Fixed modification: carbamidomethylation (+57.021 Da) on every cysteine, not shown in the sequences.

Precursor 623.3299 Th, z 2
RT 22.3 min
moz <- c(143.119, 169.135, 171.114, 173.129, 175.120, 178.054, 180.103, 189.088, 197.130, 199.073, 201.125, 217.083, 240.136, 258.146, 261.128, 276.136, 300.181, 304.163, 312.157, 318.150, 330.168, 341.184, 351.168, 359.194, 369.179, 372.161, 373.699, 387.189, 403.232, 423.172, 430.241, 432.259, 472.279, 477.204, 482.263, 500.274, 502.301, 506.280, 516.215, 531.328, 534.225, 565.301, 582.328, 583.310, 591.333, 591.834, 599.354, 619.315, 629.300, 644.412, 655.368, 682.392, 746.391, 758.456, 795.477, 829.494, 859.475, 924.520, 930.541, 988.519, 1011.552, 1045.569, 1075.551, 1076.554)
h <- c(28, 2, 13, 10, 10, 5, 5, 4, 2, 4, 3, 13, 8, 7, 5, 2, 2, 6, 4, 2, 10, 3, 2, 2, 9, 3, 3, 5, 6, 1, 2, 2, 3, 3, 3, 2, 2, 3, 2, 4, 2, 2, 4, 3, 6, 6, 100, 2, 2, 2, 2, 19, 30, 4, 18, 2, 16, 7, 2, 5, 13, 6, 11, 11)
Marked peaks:
y5	599.354
y6	746.391
a2	143.119
y6-CH4SO	682.392
y7-CH4SO	795.477
y7	859.475
y9-CH4SO	1011.552
internal SE	217.083
b2	171.114
y9 13C	1076.554
y9	1075.551
internal LS-CO	173.129
internal LSE	330.168
y1	175.120
b4-H2O	369.179
b3-H2O	240.136
b3	258.146
y8-CH4SO	924.520
y2	304.163
precursor-CH4SO²⁺ 13C	591.834
y3	403.232
precursor-CH4SO²⁺	591.333
internal LM[Oxidation]	261.128
b4	387.189
y8	988.519
internal SE-H2O	199.073
internal LSE-H2O	312.157
y5-NH3	582.328
internal SE-CO	189.088
internal SELM[Oxidation]	477.204
internal LS	201.125
a5	472.279
b6-CH4SO	583.310
b5-H2O	482.263
y6²⁺	373.699
y4	502.301
b5	500.274
y7²⁺	430.241
internal PV	197.130
b6-H2O	629.300
a4	359.194
internal PV-CO	169.135
y5²⁺	300.181
Proposed peptide: GLSELM[Oxidation]PVVER - almost certain, 99%
PTMs: oxidation on M6
Calculated monoisotopic mass: 1244.6435 Da
Mass error: +1.4 ppm
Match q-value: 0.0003
Observed mass: 1244.645 Da
Order not shown by the fragments: G1-L2

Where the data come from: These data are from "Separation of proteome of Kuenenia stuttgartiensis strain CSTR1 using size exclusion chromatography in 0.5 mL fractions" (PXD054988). organism=Candidatus Kuenenia stuttgartensis. Sample conditions: run type: fraction series; strain: CSTR1; material: cell extract; extract: size exclusion fraction F3 (0.5 mL); fraction: F3. Proteolytic enzyme: trypsin. How were the spectra acquired? On Orbitrap Fusion, using HCD.